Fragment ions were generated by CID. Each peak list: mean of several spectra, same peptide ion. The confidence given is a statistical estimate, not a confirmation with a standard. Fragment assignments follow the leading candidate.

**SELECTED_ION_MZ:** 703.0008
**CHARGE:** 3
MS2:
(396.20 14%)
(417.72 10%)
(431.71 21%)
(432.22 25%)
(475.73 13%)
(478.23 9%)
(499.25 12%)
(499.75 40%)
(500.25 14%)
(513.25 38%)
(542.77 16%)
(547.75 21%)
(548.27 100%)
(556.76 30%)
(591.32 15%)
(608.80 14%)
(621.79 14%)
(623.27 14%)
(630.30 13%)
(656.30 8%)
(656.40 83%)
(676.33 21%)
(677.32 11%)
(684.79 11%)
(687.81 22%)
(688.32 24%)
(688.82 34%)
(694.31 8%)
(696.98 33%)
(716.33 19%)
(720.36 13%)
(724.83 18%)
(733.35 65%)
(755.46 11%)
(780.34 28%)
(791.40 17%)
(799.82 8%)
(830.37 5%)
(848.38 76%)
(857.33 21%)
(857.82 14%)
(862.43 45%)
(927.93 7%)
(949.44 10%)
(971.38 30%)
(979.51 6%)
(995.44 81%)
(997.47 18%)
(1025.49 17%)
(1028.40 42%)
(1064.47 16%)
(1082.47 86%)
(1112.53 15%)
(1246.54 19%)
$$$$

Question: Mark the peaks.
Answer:
548.27  y(4)
676.33  y(5)
733.35  y(6)
848.38  y(7)
995.44  y(8)
1082.47  y(9)
623.27  y(10)++
694.31  y(12)++
927.93  y(16)++
478.23  b(4)
591.32  b(5)
720.36  b(6)
791.40  b(7)
396.20  b(7)++
862.43  b(8)
431.71  b(8)++
1025.49  b(9)
513.25  b(9)++
1112.53  b(10)
556.76  b(10)++
630.30  b(11)++
687.81  b(12)++
716.33  b(13)++
780.34  b(14)++
830.37  y(7)-H2O
1064.47  y(9)-H2O
547.75  b(10)-H2O++
621.79  b(11)-NH3++
696.98  precursor-H2O+++
688.32  b(12)++ 13C
688.82  b(12)++ 13C2

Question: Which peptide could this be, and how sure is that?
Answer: HDKPLEAAYSFDGQPFER, probability 99%

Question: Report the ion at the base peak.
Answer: m/z: 548.27 | Ion: y(4) | Description: the last 4 residues (PFER), charge 1+

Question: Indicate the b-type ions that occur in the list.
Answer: b4, b5, b6, b7, b8, b9, b10, b11, b12, b13 and b14.